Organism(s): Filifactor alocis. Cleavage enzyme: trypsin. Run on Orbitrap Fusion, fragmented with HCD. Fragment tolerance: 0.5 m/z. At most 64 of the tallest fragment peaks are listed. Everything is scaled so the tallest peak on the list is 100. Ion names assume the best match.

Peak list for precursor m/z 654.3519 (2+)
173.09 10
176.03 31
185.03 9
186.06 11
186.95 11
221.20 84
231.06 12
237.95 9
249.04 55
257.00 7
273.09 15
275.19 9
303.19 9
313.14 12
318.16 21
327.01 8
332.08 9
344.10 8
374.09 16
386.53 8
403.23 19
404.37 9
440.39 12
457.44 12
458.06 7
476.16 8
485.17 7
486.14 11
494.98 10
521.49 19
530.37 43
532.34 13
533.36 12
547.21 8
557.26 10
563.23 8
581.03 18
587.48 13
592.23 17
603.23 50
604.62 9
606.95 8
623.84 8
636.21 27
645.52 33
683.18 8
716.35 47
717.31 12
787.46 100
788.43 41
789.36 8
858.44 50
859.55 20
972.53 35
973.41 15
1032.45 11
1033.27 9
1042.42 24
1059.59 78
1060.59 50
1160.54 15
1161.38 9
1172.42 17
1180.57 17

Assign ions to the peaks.
221.20,a2
231.06,b2-18
249.04,b2
275.19,y2
318.16,b3-18
332.08,y3
403.23,y4
530.37,y11(2+)
532.34,y5
592.23,b6
603.23,y6
645.52,prec-18(2+)
716.35,y7
717.31,y7 13C
787.46,y8
788.43,y8 13C
858.44,y9
859.55,y9 13C
972.53,y10
973.41,y10 13C
1059.59,y11
1060.59,y11 13C
1160.54,y12
1161.38,y12 13C

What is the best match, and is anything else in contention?
#1 FTSNAAIAEAGKK: 99%

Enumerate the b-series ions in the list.
b2 and b6.

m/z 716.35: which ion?
The peak at m/z 716.35 is the ion y7, which here means the last 7 residues (IAEAGKK), charge 1+.

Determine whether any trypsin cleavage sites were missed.
The number of missed sites is 1: after K12.